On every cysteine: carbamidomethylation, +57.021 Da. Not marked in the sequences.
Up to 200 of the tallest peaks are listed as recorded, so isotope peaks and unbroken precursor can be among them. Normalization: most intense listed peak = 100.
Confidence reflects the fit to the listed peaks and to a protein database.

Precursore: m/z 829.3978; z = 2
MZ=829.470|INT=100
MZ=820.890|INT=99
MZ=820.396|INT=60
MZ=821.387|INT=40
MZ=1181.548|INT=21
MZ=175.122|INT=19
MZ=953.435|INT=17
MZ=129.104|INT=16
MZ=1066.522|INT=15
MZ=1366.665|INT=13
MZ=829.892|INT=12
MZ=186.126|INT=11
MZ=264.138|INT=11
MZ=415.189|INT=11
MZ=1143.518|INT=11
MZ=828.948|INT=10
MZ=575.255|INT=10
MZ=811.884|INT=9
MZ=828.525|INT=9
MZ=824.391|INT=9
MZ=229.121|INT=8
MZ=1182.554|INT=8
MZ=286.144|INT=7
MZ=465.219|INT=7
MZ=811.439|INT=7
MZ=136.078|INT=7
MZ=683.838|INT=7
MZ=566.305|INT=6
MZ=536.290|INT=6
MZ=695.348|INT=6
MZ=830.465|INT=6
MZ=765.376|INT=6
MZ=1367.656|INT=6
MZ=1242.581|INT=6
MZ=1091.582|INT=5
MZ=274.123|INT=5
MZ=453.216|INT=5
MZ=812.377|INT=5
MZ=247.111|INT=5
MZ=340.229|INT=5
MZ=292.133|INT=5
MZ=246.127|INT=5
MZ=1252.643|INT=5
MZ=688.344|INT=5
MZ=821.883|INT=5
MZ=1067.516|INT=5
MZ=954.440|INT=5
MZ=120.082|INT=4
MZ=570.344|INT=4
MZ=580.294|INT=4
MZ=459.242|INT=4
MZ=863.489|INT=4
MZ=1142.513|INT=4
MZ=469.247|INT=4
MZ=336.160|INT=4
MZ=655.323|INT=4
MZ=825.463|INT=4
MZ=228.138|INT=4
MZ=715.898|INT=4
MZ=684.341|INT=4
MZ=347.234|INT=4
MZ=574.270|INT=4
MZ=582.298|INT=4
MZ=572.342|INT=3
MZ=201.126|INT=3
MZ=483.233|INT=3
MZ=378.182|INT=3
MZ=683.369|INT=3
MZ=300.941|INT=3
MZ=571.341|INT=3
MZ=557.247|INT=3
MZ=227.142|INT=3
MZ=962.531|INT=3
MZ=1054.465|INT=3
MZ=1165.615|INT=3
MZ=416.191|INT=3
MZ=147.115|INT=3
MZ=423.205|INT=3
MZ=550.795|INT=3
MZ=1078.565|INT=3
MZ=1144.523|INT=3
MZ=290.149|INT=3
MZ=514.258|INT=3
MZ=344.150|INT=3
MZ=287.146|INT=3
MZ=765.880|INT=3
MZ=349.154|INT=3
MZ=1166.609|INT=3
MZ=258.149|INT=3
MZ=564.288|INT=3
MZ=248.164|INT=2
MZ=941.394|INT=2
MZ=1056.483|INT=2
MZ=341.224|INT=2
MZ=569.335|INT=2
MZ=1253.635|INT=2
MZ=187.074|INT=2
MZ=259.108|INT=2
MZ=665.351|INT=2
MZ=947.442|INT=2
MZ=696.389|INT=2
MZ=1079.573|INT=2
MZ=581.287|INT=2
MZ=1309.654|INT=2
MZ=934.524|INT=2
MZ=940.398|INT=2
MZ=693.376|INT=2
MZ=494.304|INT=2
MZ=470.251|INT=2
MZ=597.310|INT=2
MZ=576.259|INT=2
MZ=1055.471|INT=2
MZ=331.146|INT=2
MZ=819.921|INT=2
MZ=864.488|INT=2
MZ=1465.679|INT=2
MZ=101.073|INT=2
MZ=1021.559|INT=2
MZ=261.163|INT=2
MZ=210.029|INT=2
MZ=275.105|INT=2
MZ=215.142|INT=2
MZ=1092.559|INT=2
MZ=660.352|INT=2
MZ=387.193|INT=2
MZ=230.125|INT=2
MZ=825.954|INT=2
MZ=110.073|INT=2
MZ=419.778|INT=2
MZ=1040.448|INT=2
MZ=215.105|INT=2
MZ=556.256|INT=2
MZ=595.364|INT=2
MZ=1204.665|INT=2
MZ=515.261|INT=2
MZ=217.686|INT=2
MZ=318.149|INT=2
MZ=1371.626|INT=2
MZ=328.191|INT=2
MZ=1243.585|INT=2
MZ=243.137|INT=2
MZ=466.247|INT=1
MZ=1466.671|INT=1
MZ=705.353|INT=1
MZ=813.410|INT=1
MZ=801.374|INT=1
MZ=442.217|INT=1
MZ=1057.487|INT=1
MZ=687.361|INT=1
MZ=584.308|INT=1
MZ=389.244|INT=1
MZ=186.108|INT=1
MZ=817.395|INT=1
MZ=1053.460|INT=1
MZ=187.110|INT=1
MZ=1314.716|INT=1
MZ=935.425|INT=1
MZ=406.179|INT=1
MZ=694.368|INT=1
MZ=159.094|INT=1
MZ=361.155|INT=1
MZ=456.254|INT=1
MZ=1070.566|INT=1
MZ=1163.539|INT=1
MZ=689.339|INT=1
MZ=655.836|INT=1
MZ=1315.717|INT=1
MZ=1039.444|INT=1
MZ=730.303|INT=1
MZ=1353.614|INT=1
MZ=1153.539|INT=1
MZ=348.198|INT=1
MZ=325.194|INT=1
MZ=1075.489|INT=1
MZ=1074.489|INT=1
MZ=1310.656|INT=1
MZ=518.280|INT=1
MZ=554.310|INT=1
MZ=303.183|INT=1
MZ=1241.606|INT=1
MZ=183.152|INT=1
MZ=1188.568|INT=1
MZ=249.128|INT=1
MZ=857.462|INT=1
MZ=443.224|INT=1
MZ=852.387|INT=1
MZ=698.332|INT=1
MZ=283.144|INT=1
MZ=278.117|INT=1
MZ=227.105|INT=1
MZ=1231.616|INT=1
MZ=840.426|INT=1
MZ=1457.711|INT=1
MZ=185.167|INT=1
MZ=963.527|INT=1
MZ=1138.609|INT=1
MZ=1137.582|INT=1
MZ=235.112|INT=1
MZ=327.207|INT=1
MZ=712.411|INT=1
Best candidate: QYGKDIEEELYDR
Est. probability: 99%
Modified residues: none
Calculated mass: 1656.7631 Da
Precursor error: +10.8 ppm
Intensity explained: 47%
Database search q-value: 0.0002
Identified fragments: 101.073 = a1, 136.078 = imm(Y), 175.122 = y1, 186.126 = GK internal, 201.126 = DI-CO internal, 215.142 = IE-CO internal, 229.121 = DI internal, 230.125 = DI internal isotope, 243.137 = IE internal, 264.138 = a2, 274.123 = b2-H2O, 275.105 = b2-NH3, 290.149 = y2, 292.133 = b2, 331.146 = b3-H2O, 349.154 = b3, 453.216 = y3, 459.242 = b4-H2O, 566.305 = y4, 574.270 = b5-H2O, 575.255 = b5-NH3, 576.259 = b5-NH3 isotope, 655.323 = y10(2+), 683.838 = y11(2+), 684.341 = y11(2+) isotope, 687.361 = b6-H2O, 688.344 = b6-NH3, 695.348 = y5, 765.376 = y12(2+), 765.880 = y12(2+) isotope, 820.396 = prec-H2O(2+), 820.890 = prec-NH3(2+), 821.387 = prec-NH3(2+) isotope, 821.883 = prec-NH3(2+) 2nd isotope, 824.391 = y6, 935.425 = y7-H2O, 953.435 = y7, 954.440 = y7 isotope, 1066.522 = y8, 1067.516 = y8 isotope, 1074.489 = b9-H2O, 1075.489 = b9-H2O isotope, 1163.539 = y9-H2O, 1181.548 = y9, 1182.554 = y9 isotope, 1188.568 = b10-NH3, 1309.654 = y10, 1310.656 = y10 isotope, 1366.665 = y11, 1465.679 = b12-H2O, 1466.671 = b12-H2O isotope

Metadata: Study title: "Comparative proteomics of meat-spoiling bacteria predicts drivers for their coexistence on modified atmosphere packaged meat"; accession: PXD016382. Conditions of this sample: material: bacterial cells; medium: meat simulation medium; time: exponential growth phase. The proteins had been digested by trypsin. Fragmentation by HCD; spectra measured on Q Exactive HF-X.